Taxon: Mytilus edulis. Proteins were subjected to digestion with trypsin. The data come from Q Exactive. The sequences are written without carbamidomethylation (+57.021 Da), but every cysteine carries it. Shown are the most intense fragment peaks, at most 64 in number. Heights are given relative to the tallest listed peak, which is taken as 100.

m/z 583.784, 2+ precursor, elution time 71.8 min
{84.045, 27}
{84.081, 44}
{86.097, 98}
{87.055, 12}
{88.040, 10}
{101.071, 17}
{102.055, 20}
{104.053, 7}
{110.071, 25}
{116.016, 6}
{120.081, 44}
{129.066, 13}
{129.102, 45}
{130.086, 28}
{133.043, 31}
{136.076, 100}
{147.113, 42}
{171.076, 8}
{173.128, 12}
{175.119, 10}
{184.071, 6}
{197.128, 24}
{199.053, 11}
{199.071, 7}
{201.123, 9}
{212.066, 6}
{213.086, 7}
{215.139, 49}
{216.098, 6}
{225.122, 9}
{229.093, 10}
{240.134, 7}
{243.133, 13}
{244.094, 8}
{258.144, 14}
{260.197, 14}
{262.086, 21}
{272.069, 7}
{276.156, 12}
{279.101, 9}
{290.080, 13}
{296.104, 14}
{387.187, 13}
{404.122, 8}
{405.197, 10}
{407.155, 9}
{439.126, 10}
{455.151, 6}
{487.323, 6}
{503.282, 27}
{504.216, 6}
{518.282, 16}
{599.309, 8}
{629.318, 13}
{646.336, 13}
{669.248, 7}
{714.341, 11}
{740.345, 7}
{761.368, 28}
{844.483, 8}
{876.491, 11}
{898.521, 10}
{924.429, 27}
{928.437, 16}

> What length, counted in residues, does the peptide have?
9 residues long.

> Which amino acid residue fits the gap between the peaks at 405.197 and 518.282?
Here the gap is 113.085, a match for leucine or isoleucine (L/I) with its residue mass of 113.084.

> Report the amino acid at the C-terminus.
Lysine, symbol K.

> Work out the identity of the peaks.
m/z 147.113: y1
m/z 276.156: y2
m/z 405.197: y3
m/z 518.282: y4
m/z 646.336: y5
m/z 761.368: y6
m/z 924.429: y7
m/z 243.133: b2
m/z 129.102: y1-H2O
m/z 130.086: y1-NH3
m/z 258.144: y2-H2O
m/z 387.187: y3-H2O
m/z 629.318: y5-NH3
m/z 225.122: b2-H2O
m/z 102.055: a1
m/z 215.139: a2
m/z 216.098: int DQ-CO
m/z 244.094: int DQ
m/z 407.155: int YDQ
m/z 84.045: imm E-H2O
m/z 84.081: imm K-NH3
m/z 86.097: imm L/I
m/z 88.040: imm D
m/z 101.071: imm Q
m/z 136.076: imm Y

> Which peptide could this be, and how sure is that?
ELYDQLEEK
Match confidence: 99%
Not ruled out: none found

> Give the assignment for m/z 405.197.
The peak at m/z 405.197 is the ion y3, which here means the last 3 residues (EEK), charge 1+.

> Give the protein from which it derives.
Uncharacterized protein (MEDL_31903, A0A8S3SAZ6), residues 260 to 268.

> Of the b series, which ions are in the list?
b2.